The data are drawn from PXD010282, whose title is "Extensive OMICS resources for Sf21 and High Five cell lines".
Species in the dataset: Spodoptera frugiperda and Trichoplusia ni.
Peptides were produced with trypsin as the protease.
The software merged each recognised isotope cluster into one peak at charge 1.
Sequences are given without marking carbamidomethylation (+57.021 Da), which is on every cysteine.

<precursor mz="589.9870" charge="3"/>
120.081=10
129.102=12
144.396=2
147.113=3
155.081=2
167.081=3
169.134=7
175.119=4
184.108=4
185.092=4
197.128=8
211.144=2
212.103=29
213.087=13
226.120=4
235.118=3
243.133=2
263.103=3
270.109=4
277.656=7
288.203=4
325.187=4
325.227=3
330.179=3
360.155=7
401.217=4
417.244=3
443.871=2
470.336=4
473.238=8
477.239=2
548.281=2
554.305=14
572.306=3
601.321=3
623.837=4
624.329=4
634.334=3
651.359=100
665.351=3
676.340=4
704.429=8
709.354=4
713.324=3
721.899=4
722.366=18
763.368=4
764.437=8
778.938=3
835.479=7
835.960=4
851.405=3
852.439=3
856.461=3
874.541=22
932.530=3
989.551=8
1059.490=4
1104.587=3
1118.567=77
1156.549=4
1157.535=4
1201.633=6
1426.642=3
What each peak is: y1 at 147.113; y4 at 470.336; y6 at 704.429; y8 at 874.541; b5 at 401.217; b6 at 548.281; b7 at 676.340; b8 at 763.368; y1-H2O at 129.102; imm. F at 120.081
Ranked matches: {"KASGGFQSMGLSFPIIK": "fairly high"}
Chemical formula: C81H130N20O22S | Monoisotopic mass: 1766.9389 Da | Intensity explained: 14% | Organism: Trichoplusia ni